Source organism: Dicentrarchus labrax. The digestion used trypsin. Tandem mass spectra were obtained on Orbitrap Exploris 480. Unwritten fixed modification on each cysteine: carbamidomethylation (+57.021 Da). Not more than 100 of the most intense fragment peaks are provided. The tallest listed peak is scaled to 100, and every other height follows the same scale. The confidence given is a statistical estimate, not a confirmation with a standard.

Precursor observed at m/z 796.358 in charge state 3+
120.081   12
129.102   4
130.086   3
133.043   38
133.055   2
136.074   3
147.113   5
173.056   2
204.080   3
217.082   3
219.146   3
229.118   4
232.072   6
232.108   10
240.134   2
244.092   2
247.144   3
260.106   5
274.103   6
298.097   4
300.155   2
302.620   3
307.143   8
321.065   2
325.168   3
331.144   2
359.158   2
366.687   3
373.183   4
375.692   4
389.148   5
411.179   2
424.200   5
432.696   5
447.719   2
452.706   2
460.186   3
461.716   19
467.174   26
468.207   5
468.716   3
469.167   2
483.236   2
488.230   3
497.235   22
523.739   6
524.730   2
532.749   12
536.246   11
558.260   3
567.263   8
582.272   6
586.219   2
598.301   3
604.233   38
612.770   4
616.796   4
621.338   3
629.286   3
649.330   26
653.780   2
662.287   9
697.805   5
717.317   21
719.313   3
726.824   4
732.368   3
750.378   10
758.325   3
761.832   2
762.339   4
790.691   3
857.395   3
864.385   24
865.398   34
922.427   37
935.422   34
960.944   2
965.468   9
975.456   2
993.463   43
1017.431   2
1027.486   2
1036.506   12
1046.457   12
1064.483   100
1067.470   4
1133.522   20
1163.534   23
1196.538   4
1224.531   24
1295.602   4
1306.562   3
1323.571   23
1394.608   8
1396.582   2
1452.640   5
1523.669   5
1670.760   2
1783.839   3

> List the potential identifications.
RSEYITDGAACVEAFLHCCK [99%]

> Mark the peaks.
147.113: y(1) +K
307.143: y(2) +C
467.174: y(3) +C
604.233: y(4) +H
302.620: y(4)++
717.317: y(5) +L
359.158: y(5)++
864.385: y(6) +F
432.696: y(6)++
935.422: y(7) +A
1163.534: y(9) +VE
582.272: y(9)++
1323.571: y(10) +C
662.287: y(10)++
1394.608: y(11) +A
697.805: y(11)++
761.832: y(13)++ +GA
373.183: b(3) +RSE
536.246: b(4) +Y
649.330: b(5) +I
325.168: b(5)++
750.378: b(6) +T
375.692: b(6)++
865.398: b(7) +D
922.427: b(8) +G
461.716: b(8)++
993.463: b(9) +A
497.235: b(9)++
532.749: b(10)++ +A
1224.531: b(11) +C
612.770: b(11)++
1452.640: b(13) +VE
726.824: b(13)++
1523.669: b(14) +A
762.339: b(14)++
1670.760: b(15) +F
1783.839: b(16) +L
960.944: b(17)++ +H
129.102: y(1)-H2O
130.086: y(1)-NH3
586.219: y(4)-H2O
1046.457: y(8)-H2O
732.368: b(6)-H2O
366.687: b(6)-H2O++
424.200: b(7)-H2O++
975.456: b(9)-H2O
488.230: b(9)-H2O++
1306.562: b(12)-NH3
621.338: a(5)
965.468: a(9)
1196.538: a(11)
173.056: DG internal
217.082: SE internal
229.118: VE internal
244.092: DGA internal
260.106: CV internal
274.103: TDG internal
298.097: HC internal
300.155: VEA internal
331.144: ACV internal
389.148: CVE internal
411.179: LHC internal
460.186: ACVE internal
120.081: Imm-F
133.043: Imm-C(cam)
136.074: Imm-Y